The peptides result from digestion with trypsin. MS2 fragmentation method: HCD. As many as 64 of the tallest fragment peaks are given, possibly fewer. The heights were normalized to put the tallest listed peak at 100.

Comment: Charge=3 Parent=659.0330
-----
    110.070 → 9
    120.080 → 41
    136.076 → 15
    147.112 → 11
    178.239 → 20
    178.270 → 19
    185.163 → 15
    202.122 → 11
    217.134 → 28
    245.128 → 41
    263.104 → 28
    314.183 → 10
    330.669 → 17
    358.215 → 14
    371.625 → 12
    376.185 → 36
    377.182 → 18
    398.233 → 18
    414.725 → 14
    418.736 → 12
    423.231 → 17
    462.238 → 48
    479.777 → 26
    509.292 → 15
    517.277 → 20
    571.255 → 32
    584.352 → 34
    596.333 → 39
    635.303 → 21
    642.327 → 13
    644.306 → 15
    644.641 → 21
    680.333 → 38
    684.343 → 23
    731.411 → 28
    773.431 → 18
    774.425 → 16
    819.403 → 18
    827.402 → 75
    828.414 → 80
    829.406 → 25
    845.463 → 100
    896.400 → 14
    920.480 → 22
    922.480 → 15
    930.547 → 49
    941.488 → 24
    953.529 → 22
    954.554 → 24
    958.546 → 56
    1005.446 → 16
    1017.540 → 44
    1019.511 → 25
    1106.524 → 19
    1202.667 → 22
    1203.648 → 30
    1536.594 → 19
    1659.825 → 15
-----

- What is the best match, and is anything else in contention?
  1. RLVNTFNLPFLPTPM[Oxidation]AK (confident)

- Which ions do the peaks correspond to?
  immonium F = 120.080, y1 = 147.112, y6(2+) = 330.669, internal LPF = 358.215, b7-17(2+) = 414.725, b7(2+) = 423.231, y4 = 462.238, b8(2+) = 479.777, b5 = 584.352, y6-18 = 642.327, b6 = 731.411, y7 = 773.431, b7 = 845.463, y8 = 920.480, a8 = 930.547, b8 = 958.546, y9 = 1017.540, b10 = 1202.667

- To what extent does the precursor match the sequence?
  Error +0.5 ppm vs. calculated m/z 659.0326.

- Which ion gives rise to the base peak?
  m/z 845.463, ion b7, the first 7 residues (RLVNTFN), charge 1+.